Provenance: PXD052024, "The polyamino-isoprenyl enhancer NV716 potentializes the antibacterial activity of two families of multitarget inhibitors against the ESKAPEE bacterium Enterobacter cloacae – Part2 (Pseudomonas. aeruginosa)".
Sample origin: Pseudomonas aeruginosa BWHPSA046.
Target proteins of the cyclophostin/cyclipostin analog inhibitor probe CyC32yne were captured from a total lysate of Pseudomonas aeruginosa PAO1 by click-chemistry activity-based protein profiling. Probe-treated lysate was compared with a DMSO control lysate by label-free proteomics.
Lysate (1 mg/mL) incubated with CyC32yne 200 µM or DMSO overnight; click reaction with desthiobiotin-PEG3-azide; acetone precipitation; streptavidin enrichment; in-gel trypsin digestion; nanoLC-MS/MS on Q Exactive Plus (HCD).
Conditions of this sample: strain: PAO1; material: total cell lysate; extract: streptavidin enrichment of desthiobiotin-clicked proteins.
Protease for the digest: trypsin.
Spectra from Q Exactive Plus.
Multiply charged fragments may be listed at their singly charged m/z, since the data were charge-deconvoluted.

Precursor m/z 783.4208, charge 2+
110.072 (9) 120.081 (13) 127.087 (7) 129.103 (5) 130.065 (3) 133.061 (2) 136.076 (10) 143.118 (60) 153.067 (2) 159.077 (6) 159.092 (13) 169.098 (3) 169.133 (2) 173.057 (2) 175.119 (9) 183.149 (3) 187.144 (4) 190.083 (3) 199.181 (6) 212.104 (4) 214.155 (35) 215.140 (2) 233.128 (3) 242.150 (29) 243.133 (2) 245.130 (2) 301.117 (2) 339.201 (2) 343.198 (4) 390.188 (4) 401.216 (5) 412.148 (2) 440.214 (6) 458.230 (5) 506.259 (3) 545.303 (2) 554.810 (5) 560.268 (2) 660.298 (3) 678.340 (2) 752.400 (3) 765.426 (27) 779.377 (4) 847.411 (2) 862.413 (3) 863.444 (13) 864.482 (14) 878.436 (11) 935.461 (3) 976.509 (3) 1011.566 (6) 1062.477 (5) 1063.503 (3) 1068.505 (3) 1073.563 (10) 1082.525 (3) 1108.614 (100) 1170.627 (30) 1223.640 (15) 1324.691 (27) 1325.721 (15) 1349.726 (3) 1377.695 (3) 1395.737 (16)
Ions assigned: 175.119 = y1 | 765.426 = y7 | 1011.566 = y9 | 1108.614 = y10 | 554.810 = y10(2+) | 1223.640 = y11 | 1324.691 = y12 | 1395.737 = y13 | 242.150 = b2 | 343.198 = b3 | 440.214 = b4-18 | 143.118 = a1 | 214.155 = a2 | 159.077 = GT internal | 187.144 = TL-28 internal | 215.140 = TL internal | 245.130 = PF internal | 401.216 = PFVG internal | 120.081 = imm. F
Assignment: [Carbamidomethyl]-IATDPFVGTLTFAR - probable, 85%
Precursor error: +1.3 ppm | Intensity explained: 61% | Bond coverage: 7 of 13 | Neutral mass: 1564.827 Da